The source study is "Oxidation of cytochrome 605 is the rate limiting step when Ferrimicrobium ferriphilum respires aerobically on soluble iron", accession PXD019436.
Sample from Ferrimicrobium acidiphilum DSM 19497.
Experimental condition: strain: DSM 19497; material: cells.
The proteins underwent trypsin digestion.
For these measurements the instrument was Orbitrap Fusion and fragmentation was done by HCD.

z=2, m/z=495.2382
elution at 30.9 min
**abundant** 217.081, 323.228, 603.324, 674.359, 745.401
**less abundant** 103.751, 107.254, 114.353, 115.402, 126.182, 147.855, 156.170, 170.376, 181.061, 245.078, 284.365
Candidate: DEAAEIWR (confidence 0.80); else something else (confidence 0.20)
Identified fragments: 217.08 [a2], 245.08 [b2], 603.32 [y4], 674.36 [y5], 745.40 [y6]